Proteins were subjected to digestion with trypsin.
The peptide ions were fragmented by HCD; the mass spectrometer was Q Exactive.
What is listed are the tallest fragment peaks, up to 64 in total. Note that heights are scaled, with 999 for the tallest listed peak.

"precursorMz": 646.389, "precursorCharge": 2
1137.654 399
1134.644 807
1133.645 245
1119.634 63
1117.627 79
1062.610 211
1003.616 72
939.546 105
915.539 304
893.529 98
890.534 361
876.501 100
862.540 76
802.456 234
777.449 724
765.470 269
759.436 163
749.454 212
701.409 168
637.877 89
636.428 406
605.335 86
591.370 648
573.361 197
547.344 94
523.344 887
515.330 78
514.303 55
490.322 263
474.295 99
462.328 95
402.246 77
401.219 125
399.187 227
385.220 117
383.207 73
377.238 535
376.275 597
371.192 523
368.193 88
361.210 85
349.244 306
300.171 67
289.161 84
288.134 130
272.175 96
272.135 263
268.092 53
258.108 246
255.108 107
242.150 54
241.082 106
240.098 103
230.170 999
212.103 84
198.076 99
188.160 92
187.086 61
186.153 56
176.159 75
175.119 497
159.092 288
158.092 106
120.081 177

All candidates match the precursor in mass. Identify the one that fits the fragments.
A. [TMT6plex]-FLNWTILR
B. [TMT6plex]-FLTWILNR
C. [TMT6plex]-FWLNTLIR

Answer: B

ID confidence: very strong, 99%
Peak labels: 175.12 [y1] | 289.16 [y2] | 402.25 [y3] | 515.33 [y4] | 701.41 [y5] | 802.46 [y6] | 915.54 [y7] | 377.24 [b1] | 490.32 [b2] | 591.37 [b3] | 777.45 [b4] | 890.53 [b5] | 1003.62 [b6] | 158.09 [y1-NH3] | 272.14 [y2-NH3] | 385.22 [y3-NH3] | 573.36 [b3-H2O] | 759.44 [b4-H2O] | 349.24 [a1] | 462.33 [a2] | 749.45 [a4] | 862.54 [a5] | 637.88 [precursor-NH3++] | 272.18 [internal-WI-CO] | 288.13 [internal-TW] | 300.17 [internal-WI] | 383.21 [internal-LTW-H2O] | 401.22 [internal-LTW] | 514.30 [internal-LTWI] | 120.08 [immonium F] | 159.09 [immonium W] | 230.17 [cleaved tag]